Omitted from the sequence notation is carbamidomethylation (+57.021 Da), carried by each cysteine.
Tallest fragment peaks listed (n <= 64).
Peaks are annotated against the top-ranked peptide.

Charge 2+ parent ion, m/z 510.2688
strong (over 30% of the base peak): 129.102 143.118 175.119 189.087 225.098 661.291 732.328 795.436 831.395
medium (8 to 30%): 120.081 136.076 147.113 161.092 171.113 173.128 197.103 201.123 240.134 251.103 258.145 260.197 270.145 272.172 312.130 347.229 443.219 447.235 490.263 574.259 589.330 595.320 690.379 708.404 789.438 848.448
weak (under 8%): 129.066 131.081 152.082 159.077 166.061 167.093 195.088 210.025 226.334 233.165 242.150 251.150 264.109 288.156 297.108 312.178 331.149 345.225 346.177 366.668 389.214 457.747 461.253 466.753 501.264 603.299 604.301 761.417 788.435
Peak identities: 136.076 -> imm. Y, 175.119 -> y1, 197.103 -> a2, 225.098 -> b2, 312.130 -> b3, 366.668 -> b7++, 389.214 -> y7-H2O++, 457.747 -> y8-H2O++, 466.753 -> y8++, 501.264 -> parent-H2O++, 595.320 -> y5, 708.404 -> y6, 732.328 -> b7, 795.436 -> y7
Proposed sequence: SHSIGYSIR
Match confidence: 99%
Formula: C44H70N14O14; Calculated mass: 1018.5196 Da; Mass error: +3.4 ppm; Organism: Rattus norvegicus; Neutral mass: 1018.523 Da; Residues the ladder does not order: G5-S7
Further peaks fit a co-eluting peptide: GLSATVTGGQK, charge 2, m/z 509.78; its peaks: 147.113 -> y1, 171.113 -> b2, 258.145 -> b3, 490.263 -> y5, 589.330 -> y6, 690.379 -> y7, 761.417 -> y8, 848.448 -> y9

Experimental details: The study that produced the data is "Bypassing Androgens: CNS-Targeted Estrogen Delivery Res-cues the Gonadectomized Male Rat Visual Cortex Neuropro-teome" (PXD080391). The sample material stems from Rattus norvegicus. Experimental condition: strain: Brown Norway; material: visual cortex; treatment: orchiectomy. The protein sample was treated with trypsin for digestion. MS/MS acquired on Orbitrap Exploris 480.